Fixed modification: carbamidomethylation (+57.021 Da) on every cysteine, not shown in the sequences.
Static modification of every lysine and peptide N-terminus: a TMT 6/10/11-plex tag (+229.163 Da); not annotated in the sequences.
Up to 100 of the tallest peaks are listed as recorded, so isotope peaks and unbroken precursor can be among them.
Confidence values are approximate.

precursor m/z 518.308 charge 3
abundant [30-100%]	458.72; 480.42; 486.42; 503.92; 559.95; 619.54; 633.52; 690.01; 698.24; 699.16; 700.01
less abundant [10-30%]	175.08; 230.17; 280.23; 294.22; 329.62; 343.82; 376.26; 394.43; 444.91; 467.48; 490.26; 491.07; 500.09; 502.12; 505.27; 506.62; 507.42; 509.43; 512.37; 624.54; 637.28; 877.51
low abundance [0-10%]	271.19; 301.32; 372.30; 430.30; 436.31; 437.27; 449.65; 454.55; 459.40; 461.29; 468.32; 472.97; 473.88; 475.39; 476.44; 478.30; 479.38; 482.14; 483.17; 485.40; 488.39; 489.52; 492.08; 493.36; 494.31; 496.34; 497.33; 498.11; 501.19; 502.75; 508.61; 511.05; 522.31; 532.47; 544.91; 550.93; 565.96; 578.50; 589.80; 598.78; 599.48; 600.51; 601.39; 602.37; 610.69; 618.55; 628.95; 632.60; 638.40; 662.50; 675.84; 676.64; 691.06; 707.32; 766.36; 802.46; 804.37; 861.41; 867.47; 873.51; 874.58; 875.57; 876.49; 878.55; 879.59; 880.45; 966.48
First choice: KVTEDSFIR
How sure: near certain, 99%
Elemental formula: C64[13C]8H119N15[15N]2O20; Monoisotopic mass: 1551.9026 Da; Matched intensity: 31%; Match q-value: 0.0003; Protein match: 2',5'-phosphodiesterase 12 (Pde12, Q3TIU4); Protein positions: 287-295; Precursor neutral mass: 1551.902 Da; Order not shown by the fragments: none
Annotation:
633.52,b7 2+
690.01,b8 2+
559.95,b6 2+
458.72,b4 2+
624.54,b7-H2O 2+
175.08,y1
512.37,precursor-H2O 3+
294.22,b1 2+
507.42,b5-H2O 2+
394.43,b3 2+
343.82,b2 2+
637.28,y5
522.31,y4
550.93,b6-H2O 2+
271.19,y2-NH3
867.47,y7
766.36,y6
966.48,y8

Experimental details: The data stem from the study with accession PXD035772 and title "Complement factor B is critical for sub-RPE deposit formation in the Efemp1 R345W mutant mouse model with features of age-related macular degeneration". Sample from Mus musculus. Whole eyes minus lens; reduction, alkylation, ethanol-chloroform precipitation, trypsin digestion, TMT11 labelling, pooled, high-pH reversed-phase fractionation into 12 fractions, SPS-MS3 on Orbitrap Fusion Lumos. The digest was prepared with trypsin. Instrument: Orbitrap Fusion Lumos, CID. Fragment m/z values are accurate only to about 0.5.